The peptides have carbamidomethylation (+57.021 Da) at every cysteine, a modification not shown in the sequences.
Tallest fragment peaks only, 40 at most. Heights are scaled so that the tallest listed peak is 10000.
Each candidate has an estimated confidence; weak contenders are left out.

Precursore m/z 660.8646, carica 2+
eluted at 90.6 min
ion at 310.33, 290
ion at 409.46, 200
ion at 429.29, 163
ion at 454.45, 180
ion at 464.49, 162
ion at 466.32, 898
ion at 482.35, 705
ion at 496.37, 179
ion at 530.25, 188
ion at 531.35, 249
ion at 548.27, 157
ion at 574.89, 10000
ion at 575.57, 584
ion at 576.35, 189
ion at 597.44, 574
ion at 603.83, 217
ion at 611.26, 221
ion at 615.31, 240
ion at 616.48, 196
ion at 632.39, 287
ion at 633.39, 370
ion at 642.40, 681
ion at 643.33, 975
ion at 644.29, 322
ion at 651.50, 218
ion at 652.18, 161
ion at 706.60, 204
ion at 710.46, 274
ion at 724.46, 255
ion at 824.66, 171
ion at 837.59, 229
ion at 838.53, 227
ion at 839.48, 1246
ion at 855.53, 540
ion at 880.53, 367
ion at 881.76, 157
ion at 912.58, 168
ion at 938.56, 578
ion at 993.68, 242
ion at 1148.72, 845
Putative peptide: TAPLVELMGVYK
Confidence in the match: 99%
Could also be: none found
Modified residues: none; Chemical formula: C61H101N13O17S; Calculated monoisotopic mass: 1319.7159 Da; Share of listed intensity explained: 72%; Bond coverage: 8 of 11; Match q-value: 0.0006; Order not shown by the fragments: T1-A2, P3-L4, Y11-K12
Fragment assignments: y2 +YK at 310.33, y3 +V at 409.46, y4 +G at 466.32, y5 +M at 597.44, y6 +L at 710.46, y7 +E at 839.48, y8 +V at 938.56, y10 +PL at 1148.72, y10++ at 574.89, b5 at 482.35, b6 +E at 611.26, b7 +L at 724.46, b8 +M at 855.53, b9 +G at 912.58, b7-H2O at 706.60, b8-H2O at 837.59, b10-H2O at 993.68

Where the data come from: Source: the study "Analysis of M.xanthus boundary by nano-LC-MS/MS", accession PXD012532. In terms of species, the sample is from Myxococcus xanthus DK 1622. Experimental condition: strain: DK1622; material: colony cells from interaction zone; medium: CTT agar (1.5%); pairing: wild type with wild type (non-boundary); genotype: wild type. Cleaved with trypsin. The fragmentation method was CID, and the measurements were made on LTQ Orbitrap Velos. MS2 resolution: low (0.5 m/z tolerance).